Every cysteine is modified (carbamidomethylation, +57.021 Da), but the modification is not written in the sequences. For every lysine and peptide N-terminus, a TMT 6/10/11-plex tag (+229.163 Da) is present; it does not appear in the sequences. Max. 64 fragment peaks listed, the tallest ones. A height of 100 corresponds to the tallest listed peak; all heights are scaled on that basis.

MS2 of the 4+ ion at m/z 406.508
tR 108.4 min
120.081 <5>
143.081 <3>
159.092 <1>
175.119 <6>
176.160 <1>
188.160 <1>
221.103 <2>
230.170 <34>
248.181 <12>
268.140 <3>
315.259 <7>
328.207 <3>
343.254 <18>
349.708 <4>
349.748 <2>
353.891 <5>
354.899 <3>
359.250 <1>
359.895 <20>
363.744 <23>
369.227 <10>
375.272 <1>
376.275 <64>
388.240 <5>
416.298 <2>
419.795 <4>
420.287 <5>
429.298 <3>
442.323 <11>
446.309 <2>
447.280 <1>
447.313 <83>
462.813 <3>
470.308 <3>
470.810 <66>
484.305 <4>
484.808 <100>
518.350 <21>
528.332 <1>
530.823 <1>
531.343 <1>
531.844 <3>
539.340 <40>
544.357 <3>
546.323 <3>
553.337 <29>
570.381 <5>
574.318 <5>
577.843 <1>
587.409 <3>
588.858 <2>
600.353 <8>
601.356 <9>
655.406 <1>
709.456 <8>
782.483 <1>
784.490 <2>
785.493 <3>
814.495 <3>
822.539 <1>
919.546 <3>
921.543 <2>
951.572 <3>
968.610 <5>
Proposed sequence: LVQRLEHAAK [firm]
PTMs: only the fixed ones
Monoisotopic mass: 1622.0034 Da
Intensity explained: 63%
Bonds covered: 9 of 9
From protein: Talin-1 (TLN1, Q9Y490)
Taxon: Homo sapiens
Order not shown by the fragments: none
Matched peaks: internal AA at 143.081; whole tag at 230.170; a1 at 315.259; y4(2+) at 328.207; b1 at 343.254; y1-NH3 at 359.250; b4(2+) at 363.744; b7(3+) at 369.227; y1 at 376.275; b5(2+) at 420.287; b2 at 442.323; y2 at 447.313; b6(2+) at 484.808; y3 at 518.350; b7(2+) at 553.337; b3 at 570.381; b8(2+) at 588.858; y4 at 655.406; b4-NH3 at 709.456; b5-NH3 at 822.539; b6 at 968.610

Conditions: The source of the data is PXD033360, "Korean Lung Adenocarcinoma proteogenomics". Source species: Homo sapiens. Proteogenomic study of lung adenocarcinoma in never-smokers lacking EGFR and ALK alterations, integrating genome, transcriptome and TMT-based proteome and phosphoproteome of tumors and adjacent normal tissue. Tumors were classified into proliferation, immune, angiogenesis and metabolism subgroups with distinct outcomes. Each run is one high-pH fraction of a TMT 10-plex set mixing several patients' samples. Sample conditions: material: lung tissue; clinical group: never-smoker lung adenocarcinoma without EGFR or ALK alteration; extract: tryptic peptides, high-pH reversed-phase fraction, global proteome; fraction: 15. Digestion was done with trypsin. Which instrument and fragmentation? Q Exactive and HCD.